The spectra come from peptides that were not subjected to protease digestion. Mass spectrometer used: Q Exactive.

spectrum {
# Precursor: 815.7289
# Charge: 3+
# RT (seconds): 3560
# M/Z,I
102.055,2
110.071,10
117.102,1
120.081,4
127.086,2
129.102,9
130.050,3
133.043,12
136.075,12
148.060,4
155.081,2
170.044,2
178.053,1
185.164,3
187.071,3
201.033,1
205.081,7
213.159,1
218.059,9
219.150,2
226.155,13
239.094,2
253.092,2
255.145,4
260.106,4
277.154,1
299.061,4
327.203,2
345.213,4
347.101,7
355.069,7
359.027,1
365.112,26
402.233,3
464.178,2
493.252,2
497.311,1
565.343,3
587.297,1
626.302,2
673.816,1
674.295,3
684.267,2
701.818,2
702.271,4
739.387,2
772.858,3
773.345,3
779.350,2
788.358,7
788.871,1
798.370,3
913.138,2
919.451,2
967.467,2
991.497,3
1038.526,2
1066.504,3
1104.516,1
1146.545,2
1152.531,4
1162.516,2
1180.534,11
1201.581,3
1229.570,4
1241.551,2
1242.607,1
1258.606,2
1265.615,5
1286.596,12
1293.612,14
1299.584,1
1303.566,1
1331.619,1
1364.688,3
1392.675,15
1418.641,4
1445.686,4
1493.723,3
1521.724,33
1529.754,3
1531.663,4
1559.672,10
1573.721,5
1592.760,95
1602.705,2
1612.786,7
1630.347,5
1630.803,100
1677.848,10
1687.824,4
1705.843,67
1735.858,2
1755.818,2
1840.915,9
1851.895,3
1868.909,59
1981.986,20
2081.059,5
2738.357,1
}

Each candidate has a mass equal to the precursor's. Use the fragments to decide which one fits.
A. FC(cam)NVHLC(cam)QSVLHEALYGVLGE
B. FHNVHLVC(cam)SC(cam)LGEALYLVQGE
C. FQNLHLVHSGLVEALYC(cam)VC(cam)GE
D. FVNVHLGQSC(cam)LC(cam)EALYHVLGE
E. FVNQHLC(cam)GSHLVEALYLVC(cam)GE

The peptide is FVNQHLC(cam)GSHLVEALYLVC(cam)GE (E). A count of matched b and y ions gives 2 for A, 2 for B, 7 for C, 3 for D and 16 for E.

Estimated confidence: 99%
Matched peaks:
imm. E 102.055
imm. H 110.071
imm. F 120.081
y1-H2O 130.050
imm. C(cam) 133.043
imm. Y 136.075
y1 148.060
int(LV-CO) 185.164
y2-H2O 187.071
y2 205.081
int(LV) 213.159
int(C(cam)G) 218.059
a2 219.150
int(VC(cam)) 260.106
int(LY) 277.154
y3-H2O 347.101
y3 365.112
y4 464.178
int(NQHL) 493.252
b5 626.302
b6 739.387
b17^2 991.497
a10 1152.531
b10-H2O 1162.516
b10 1180.534
a11 1265.615
b11 1293.612
a12 1364.688
b12 1392.675
a13 1493.723
b13 1521.724
b14 1592.760
a15 1677.848
b15-H2O 1687.824
b15 1705.843
a16 1840.915
b16-NH3 1851.895
b16 1868.909
b17 1981.986
b18 2081.059